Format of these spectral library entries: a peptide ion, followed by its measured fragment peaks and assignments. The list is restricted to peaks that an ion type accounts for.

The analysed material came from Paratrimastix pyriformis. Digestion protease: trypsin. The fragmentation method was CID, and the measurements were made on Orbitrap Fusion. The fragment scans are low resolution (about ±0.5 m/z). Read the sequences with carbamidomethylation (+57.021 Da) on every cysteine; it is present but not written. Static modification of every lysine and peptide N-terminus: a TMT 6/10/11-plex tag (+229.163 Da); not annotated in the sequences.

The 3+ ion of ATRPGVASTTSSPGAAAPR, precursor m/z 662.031
255.26 | 8 [y2-NH3]; 441.68 | 6 [b7²⁺]; 535.83 | 8 [b9²⁺]; 542.35 | 11 [y6]; 586.36 | 19 [b10²⁺]; 620.88 | 10 [b11-H2O²⁺]; 629.84 | 21 [b11²⁺]; 639.28 | 28 [y7]; 640.24 | 10 [y7 13C]; 673.27 | 9 [b12²⁺];
726.47 | 10 [y8]; 750.41 | 13 [b14²⁺]; 785.89 | 20 [b15²⁺]; 813.34 | 16 [y9]; 814.47 | 9 [y9 13C]; 821.44 | 27 [b16²⁺]; 856.84 | 13 [b17²⁺]; 914.68 | 100 [y10]; 1015.74 | 5 [y11]
Match probability: 99%

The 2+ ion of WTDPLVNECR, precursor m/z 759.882
318.12 | 2 [y2-NH3]; 335.21 | 7 [y2]; 416.27 | 4 [b1]; 517.24 | 3 [b2]; 560.31 | 2 [y4-H2O]; 578.24 | 2 [y4]; 632.24 | 85 [b3]; 842.49 | 4 [b5]; 887.53 | 100 [y7]; 941.61 | 8 [b6];
1002.45 | 3 [y8]; 1055.69 | 2 [b7]; 1103.67 | 7 [y9]; 1184.71 | 9 [b8]; 1344.69 | 2 [b9]
Match probability: 99%

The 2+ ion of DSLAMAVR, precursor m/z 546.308
175.06 | 22 [y1]; 345.26 | 34 [y3 or b1]; 432.21 | 13 [b2]; 530.34 | 19 [y5-NH3]; 537.35 | 64 [precursor-H2O²⁺]; 616.24 | 43 [b4]; 660.42 | 15 [y6]; 747.45 | 93 [y7]; 818.39 | 100 [b6]; 917.44 | 48 [b7]
Match probability: 99%